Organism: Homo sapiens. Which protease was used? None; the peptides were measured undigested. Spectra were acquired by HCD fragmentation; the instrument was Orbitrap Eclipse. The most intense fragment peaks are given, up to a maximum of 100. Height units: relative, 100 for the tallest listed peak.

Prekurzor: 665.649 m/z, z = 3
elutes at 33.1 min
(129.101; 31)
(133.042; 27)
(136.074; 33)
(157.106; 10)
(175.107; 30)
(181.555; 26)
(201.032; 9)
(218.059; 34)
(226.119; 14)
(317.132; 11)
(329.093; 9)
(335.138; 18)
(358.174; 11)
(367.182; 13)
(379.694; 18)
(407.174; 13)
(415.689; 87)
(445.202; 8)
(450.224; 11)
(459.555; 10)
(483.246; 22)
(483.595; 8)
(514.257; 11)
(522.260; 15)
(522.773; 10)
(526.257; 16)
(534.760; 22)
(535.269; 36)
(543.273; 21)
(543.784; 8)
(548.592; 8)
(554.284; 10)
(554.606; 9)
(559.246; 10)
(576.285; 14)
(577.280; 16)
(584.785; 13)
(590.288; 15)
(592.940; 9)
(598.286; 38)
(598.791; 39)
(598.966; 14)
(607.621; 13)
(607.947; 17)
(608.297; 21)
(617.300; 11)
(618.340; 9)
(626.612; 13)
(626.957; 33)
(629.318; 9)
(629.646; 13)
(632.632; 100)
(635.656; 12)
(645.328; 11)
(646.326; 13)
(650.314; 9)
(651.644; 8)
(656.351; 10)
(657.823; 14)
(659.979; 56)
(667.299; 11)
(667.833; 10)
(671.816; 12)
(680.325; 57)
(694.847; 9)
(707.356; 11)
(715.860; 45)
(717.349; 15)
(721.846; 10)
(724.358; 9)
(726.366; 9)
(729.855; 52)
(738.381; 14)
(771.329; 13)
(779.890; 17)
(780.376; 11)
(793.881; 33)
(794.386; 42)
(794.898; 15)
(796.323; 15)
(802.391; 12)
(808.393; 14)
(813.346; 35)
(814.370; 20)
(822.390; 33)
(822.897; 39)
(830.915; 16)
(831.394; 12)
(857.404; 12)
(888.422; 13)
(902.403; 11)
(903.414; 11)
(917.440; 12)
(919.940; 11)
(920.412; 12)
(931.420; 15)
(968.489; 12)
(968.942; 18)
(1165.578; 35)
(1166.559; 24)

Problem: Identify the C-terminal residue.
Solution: Valine [V].

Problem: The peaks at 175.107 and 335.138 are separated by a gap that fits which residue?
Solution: For a gap of 160.031, the match is cysteine (C) with carbamidomethylation, with residue mass 160.031.

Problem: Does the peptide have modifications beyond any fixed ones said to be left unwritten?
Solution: Yes. Modification entry: carbamidomethylation on C2 and carbamidomethylation on C14.

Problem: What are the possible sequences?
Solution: RC[Carbamidomethyl]QNRDVRQYVQGC[Carbamidomethyl]GV, very strong

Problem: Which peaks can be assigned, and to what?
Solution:
133.04	imm(C(cam))
136.07	imm(Y)
175.11	y(2)
335.14	y(3)
358.17	b(5)++
407.17	b(6)-NH3++
415.69	b(6)++
445.20	b(3)
534.76	b(8)-NH3++
543.27	b(8)++
559.25	b(4)
598.29	b(9)-H2O++
598.79	b(9)-NH3++
659.98	p-NH3+++
680.33	b(10)-NH3++
729.86	b(11)-NH3++
738.38	b(11)++
793.88	b(12)-NH3++
794.39	b(12)-NH3++ M+1
802.39	b(12)++
813.35	b(6)-NH3
822.39	b(13)-NH3++
822.90	b(13)-NH3++ M+1
830.92	b(13)++
831.39	y(14)-NH3++
902.40	b(14)-NH3++
919.94	y(15)++
1165.58	y(10)

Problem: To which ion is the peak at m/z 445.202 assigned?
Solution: You are looking at b(3) at m/z 445.202, which corresponds to the first 3 residues (RCQ), charge 1+.

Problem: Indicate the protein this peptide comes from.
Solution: Lysozyme C (LYZ, P61626), residues 133 to 148.